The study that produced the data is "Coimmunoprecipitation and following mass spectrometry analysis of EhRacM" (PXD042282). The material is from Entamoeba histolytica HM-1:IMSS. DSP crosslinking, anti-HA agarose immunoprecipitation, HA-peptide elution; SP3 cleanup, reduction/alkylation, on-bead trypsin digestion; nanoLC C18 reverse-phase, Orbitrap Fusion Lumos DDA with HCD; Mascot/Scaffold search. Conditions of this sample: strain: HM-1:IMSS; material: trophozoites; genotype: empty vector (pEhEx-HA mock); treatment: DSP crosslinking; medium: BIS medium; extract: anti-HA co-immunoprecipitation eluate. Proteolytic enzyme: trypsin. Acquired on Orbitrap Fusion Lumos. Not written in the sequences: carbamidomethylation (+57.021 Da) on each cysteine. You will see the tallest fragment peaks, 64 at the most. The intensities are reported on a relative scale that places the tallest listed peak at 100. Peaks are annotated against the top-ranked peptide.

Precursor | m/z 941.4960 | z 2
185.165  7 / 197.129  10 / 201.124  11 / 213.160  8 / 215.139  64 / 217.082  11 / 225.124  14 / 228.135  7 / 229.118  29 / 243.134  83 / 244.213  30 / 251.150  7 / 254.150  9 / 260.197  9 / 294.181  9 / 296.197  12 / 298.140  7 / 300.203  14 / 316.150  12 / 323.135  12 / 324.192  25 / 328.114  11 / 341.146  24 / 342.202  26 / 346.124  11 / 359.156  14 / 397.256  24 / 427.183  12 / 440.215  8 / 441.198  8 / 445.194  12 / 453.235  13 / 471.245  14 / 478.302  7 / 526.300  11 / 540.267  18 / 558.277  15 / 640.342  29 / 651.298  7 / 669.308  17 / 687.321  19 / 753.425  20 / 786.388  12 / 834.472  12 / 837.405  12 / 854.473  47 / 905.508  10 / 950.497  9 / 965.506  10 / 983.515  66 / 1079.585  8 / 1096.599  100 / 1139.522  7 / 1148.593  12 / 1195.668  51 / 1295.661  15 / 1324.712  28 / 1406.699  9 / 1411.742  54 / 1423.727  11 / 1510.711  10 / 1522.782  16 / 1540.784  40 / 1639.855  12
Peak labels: 1096.599 -> y9; 243.134 -> b2; 983.515 -> y8; 215.139 -> a2; 1411.742 -> y12; 1195.668 -> y10; 854.473 -> y7; 1540.784 -> y13; 640.342 -> y5; 229.118 -> internal-VE; 1324.712 -> y11; 342.202 -> b3; 324.192 -> b3-H2O; 397.256 -> y3; 753.425 -> y6; 687.321 -> b6; 540.267 -> b5-H2O; 669.308 -> b6-H2O; 1522.782 -> y13-H2O; 558.277 -> b5; 471.245 -> b4; 225.124 -> b2-H2O; 453.235 -> b4-H2O; 445.194 -> internal-VESE; 786.388 -> b7; 1639.855 -> y14; 316.150 -> internal-VES; 217.082 -> internal-ES; 201.124 -> internal-VE-CO; 328.114 -> internal-ESE-H2O; 526.300 -> y4; 346.124 -> internal-ESE; 965.506 -> y8-H2O; 260.197 -> y2; 213.160 -> internal-LV; 228.135 -> internal-IN; 251.150 -> internal-HL; 298.140 -> internal-VES-H2O; 185.165 -> internal-LV-CO
Sequence: ELVESEVLETINEHLK (high, 99%)
Precursor error: +2.3 ppm
Cleavages seen: 13 of 15
From protein: START domain-containing protein (EHI_161070, C4M2S3)
Neutral mass: 1880.977 Da
Looks chimeric with: ETQVQFNEAGGIEALFK (2+, m/z 940.97): 294.181 -> y2; 359.156 -> b3; 478.302 -> y4; 834.472 -> y8; 905.508 -> y9; 1148.593 -> y11; 1295.661 -> y12; 1423.727 -> y13